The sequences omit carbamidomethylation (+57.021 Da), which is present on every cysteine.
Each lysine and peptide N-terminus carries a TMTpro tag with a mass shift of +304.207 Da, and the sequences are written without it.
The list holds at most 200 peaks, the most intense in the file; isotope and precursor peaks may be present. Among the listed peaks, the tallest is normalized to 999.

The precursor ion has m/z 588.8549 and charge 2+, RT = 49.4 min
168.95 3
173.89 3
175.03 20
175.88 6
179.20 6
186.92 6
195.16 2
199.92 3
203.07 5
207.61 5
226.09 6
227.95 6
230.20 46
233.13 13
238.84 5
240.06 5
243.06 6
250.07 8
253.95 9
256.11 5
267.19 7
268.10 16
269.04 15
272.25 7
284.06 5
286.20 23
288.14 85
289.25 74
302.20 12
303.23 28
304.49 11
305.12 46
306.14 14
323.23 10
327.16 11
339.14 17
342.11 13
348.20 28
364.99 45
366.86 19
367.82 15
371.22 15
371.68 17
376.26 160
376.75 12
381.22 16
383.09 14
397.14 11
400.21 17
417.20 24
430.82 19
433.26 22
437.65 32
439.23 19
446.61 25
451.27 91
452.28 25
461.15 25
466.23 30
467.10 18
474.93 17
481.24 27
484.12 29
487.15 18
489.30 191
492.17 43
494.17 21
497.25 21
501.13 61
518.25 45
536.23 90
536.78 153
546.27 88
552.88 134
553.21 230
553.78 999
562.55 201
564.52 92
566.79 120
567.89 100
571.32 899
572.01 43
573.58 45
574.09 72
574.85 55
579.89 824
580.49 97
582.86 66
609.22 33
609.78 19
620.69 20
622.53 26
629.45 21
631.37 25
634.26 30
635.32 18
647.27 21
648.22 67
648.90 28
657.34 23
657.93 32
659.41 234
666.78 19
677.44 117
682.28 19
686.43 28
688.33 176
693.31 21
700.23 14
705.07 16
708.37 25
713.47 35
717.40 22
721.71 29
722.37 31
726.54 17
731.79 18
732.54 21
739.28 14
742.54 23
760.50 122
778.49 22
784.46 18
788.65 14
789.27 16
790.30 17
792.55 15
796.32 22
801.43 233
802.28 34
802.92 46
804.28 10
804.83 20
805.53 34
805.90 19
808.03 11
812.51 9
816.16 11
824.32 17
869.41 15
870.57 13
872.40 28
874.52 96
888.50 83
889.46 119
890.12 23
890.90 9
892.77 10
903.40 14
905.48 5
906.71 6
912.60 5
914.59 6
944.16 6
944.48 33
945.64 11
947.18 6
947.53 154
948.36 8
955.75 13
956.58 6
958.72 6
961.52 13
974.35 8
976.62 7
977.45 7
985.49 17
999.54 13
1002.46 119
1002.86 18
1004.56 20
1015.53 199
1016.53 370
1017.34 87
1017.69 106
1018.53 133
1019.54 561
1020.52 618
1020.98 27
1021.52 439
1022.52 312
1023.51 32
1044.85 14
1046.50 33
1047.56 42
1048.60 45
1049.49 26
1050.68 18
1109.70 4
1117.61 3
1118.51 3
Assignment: AIGITNQR (low, 50%); or ALGITNQR (low, 50%)
Leucine and isoleucine cannot be told apart here.
Observed mass: 1175.695 Da
Labelled peaks under the best match: 175.03 [y(1)], 303.23 [y(2)], 417.20 [y(3)], 631.37 [y(5)], 688.33 [y(6)], 801.43 [y(7)], 376.26 [b(1)], 489.30 [b(2)], 546.27 [b(3)], 659.41 [b(4)], 760.50 [b(5)], 874.52 [b(6)], 1002.46 [b(7)], 286.20 [y(2)-NH3], 742.54 [b(5)-H2O], 348.20 [a(1)], 579.89 [parent-H2O 2+], 802.28 [y(7) iso1]

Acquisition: Species of origin: Streptomyces formicae. Conditions of this sample: material: whole-cell biomass; medium: SFM agar; time: 5 days growth. The digesting enzyme was trypsin. Instrument: Orbitrap Eclipse, CID. Expect fragment mass errors of up to 0.5 m/z.